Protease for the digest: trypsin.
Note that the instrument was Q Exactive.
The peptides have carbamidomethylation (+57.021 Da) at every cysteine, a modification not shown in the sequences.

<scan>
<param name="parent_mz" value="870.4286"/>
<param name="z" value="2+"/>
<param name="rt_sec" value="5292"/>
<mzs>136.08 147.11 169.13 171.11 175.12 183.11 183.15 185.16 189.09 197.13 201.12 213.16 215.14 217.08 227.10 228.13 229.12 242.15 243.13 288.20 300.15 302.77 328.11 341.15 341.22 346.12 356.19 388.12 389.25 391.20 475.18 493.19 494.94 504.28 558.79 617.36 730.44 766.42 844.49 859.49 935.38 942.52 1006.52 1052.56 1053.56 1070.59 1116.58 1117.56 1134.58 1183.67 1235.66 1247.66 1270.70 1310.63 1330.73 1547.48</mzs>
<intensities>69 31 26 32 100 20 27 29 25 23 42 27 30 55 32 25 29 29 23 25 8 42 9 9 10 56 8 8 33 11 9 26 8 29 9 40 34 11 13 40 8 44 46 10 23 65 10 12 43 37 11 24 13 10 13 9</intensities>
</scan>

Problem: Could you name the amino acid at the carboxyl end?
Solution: R, arginine.

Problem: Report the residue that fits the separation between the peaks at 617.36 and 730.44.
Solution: Delta = 113.08; match: leucine or isoleucine (L/I) (residue mass 113.08).

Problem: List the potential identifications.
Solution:
#1 SEEFLQM(+15.99)EILDTLR | 99%

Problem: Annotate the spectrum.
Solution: 175.12 (y1) | 1070.59 (y9-CH4SO) | 346.12 (b3) | 217.08 (b2) | 1006.52 (y8) | 942.52 (y8-CH4SO) | 1134.58 (y9) | 201.12 (int LD-CO) | 859.49 (y7) | 617.36 (y5) | 1183.67 (y10-CH4SO) | 730.44 (y6) | 389.25 (y3) | 215.14 (int TL) | 229.12 (int LD) | 504.28 (y4) | 242.15 (int LQ) | 493.19 (b4) | 189.09 (a2) | 288.20 (y2) | 1247.66 (y10) | 197.13 (int TL-H2O) | 243.13 (int EI) | 1330.73 (y11-CH4SO) | 1117.56 (y9-NH3) | 1116.58 (y9-H2O) | 558.79 (y9-H2O++) | 328.11 (b3-H2O) | 475.18 (b4-H2O)

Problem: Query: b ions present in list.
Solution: b2, b3 and b4.

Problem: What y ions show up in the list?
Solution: y1, y2, y3, y4, y5, y6, y7, y8, y9 and y10.